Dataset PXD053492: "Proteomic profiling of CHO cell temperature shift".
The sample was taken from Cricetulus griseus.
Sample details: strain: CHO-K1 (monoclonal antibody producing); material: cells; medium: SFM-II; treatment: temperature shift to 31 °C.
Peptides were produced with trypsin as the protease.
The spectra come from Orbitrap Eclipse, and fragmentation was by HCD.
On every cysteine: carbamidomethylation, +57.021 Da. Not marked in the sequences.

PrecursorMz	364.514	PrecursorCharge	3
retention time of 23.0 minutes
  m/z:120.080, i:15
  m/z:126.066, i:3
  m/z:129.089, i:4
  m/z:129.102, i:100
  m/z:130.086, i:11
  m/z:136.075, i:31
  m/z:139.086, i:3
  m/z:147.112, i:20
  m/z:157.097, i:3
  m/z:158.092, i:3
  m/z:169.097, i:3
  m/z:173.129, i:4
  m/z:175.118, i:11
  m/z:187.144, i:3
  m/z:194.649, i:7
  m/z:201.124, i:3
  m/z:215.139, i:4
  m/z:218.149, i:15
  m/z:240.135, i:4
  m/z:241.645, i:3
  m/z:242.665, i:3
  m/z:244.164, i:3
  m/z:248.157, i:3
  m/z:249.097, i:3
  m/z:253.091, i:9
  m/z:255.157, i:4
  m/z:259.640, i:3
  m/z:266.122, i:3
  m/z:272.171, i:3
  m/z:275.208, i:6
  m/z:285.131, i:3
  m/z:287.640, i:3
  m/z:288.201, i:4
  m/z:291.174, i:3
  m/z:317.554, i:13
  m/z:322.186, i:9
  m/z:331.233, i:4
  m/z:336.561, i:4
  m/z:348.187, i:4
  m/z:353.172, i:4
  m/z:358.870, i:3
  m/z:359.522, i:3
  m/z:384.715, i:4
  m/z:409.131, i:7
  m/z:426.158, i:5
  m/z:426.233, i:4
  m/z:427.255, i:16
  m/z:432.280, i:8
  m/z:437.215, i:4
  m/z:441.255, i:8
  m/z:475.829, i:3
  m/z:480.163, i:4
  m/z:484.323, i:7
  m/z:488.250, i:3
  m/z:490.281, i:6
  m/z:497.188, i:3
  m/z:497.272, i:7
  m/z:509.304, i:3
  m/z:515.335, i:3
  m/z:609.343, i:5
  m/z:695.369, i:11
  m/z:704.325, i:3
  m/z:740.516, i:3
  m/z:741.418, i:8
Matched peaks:
mz,ion
147.112,y1
218.149,y2
331.233,y3
432.280,y4
266.122,b2
426.158,b3
497.188,b4
249.097,b4^2+
129.102,y1-H2O
130.086,y1-NH3
201.124,y2-NH3
409.131,b3-NH3
480.163,b4-NH3
136.075,Y immonium
Likeliest peptide: QHCAYTIAK - 99%
Elemental formula: C47H74N14O14S | Intensity explained: 46% | Bond coverage: 7 of 8 | Precursor neutral mass: 1090.520 Da